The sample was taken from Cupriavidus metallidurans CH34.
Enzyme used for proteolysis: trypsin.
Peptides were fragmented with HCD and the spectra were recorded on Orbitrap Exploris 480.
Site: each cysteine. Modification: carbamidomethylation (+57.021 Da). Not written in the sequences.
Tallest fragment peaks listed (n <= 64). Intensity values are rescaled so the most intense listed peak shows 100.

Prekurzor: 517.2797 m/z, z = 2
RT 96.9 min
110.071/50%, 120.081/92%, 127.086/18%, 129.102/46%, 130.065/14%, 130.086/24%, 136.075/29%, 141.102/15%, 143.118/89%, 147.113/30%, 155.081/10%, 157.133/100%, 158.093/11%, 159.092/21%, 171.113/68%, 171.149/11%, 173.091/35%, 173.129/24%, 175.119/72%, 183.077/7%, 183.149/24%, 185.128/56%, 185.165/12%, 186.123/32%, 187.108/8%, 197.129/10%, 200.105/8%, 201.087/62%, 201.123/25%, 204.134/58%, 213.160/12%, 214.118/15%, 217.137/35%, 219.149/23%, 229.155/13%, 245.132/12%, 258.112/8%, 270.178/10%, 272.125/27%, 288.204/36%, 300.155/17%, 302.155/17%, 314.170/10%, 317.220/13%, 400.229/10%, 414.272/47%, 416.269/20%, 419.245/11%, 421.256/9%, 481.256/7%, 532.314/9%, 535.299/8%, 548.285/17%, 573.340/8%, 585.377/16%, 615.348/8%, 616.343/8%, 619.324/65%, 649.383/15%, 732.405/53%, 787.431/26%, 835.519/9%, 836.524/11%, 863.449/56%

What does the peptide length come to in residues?
The peptide has 9 residues.

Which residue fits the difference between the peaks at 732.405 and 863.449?
They sit 131.044 apart, and that matches methionine (M) (residue mass 131.040).

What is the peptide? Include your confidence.
AVMLAELMR, 99%

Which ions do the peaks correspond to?
143.12,a2
158.09,y1-NH3
171.11,b2
175.12,y1
302.16,b3
314.17,LAE internal
419.25,y3
548.29,y4
619.32,y5
732.41,y6
863.45,y7

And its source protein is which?
UDP-N-acetylmuramate--L-alanine ligase (murC, Q1LIM7), residues 95 to 103.

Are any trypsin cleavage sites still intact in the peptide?
No, none.